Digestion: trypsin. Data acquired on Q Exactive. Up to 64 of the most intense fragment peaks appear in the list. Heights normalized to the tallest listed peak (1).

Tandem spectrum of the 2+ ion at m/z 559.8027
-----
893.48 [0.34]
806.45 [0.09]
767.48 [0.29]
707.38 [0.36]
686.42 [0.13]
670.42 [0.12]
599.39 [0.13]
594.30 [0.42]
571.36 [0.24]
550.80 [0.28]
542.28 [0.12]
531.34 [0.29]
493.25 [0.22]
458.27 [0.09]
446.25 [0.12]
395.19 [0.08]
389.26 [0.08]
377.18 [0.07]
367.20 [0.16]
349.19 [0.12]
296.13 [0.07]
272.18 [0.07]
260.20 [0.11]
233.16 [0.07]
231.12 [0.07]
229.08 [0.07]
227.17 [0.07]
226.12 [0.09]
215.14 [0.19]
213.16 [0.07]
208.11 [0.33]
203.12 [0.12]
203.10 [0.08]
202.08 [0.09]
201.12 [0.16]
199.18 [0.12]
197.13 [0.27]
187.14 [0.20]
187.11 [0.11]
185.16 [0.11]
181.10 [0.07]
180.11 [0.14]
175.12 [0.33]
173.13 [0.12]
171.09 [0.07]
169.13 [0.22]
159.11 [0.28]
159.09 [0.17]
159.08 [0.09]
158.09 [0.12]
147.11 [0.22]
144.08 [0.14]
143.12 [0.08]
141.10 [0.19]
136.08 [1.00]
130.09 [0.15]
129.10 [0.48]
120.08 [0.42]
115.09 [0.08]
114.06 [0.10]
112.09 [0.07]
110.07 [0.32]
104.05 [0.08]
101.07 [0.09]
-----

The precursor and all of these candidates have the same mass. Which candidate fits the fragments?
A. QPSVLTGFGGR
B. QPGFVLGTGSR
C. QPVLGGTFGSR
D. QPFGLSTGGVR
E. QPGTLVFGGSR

Best fit: A
Matches among the b and y ions: 7 for A, 3 for B, 3 for C, 3 for D and 3 for E.

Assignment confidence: 99%
Assigned peaks: [(101.07, "a(1)"), (112.09, "imm(R-NH3)"), (120.08, "imm(F)"), (158.09, "y(1)-NH3"), (175.12, "y(1)"), (208.11, "b(2)-H2O"), (226.12, "b(2)"), (296.13, "b(3)-NH3"), (395.19, "b(4)-NH3"), (493.25, "y(5)"), (550.80, "precursor-H2O++"), (594.30, "y(6)"), (707.38, "y(7)"), (806.45, "y(8)"), (893.48, "y(9)")]